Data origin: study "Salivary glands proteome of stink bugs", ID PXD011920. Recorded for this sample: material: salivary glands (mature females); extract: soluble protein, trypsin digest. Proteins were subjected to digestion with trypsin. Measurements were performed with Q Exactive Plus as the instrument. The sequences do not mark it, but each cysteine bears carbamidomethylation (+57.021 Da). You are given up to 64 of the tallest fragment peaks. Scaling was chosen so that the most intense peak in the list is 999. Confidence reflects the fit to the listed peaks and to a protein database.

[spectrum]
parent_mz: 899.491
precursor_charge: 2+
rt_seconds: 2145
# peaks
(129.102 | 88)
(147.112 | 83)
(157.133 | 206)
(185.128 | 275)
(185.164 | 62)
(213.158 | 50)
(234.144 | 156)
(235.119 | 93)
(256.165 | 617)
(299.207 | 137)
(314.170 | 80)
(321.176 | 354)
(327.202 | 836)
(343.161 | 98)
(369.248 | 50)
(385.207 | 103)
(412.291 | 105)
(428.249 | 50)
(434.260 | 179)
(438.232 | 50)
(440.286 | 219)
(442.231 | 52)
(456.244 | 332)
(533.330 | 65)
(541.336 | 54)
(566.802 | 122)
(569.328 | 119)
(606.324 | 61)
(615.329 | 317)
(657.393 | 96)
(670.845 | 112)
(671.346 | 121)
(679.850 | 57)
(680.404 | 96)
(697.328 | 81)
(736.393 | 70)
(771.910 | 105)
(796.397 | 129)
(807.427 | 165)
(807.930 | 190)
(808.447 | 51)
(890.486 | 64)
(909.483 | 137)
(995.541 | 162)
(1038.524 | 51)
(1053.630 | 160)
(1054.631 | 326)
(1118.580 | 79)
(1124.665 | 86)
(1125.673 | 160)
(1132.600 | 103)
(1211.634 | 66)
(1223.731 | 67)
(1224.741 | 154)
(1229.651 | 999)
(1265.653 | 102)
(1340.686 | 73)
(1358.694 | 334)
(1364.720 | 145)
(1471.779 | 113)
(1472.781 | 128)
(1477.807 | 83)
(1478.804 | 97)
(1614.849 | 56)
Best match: AIAAIEPHSEVFVISSK (0.99)
Calculated monoisotopic mass: 1796.9672 Da; Share of listed intensity explained: 78%; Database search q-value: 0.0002; Stretches of unproven order: A1-I2, S9-V11
Fragment ions:
- y1-H2O, 129.102
- y1, 147.112
- a2, 157.133
- b2, 185.128
- VI-CO internal, 185.164
- VI internal, 213.158
- y2, 234.144
- PH internal, 235.119
- b3, 256.165
- a4, 299.207
- AIE internal, 314.170
- y3, 321.176
- b4, 327.202
- IAAI internal, 369.248
- AAIE internal, 385.207
- a5, 412.291
- y4, 434.260
- b5, 440.286
- y5, 533.330
- a6, 541.336
- y10 2+, 566.802
- b6, 569.328
- y11-H2O 2+, 606.324
- y11 2+, 615.329
- y12-H2O 2+, 670.845
- y12-H2O 2+ iso1, 671.346
- y12 2+, 679.850
- PHSEVF internal, 697.328
- y13 2+, 736.393
- y14 2+, 771.910
- y15 2+, 807.427
- y15 2+ iso1, 807.930
- y9, 995.541
- b11, 1118.580
- y10, 1132.600
- y11-H2O, 1211.634
- y11, 1229.651
- b12, 1265.653
- y12-H2O, 1340.686
- y12, 1358.694
- b13, 1364.720
- y13, 1471.779
- y13 iso1, 1472.781
- b14, 1477.807
- b14 iso1, 1478.804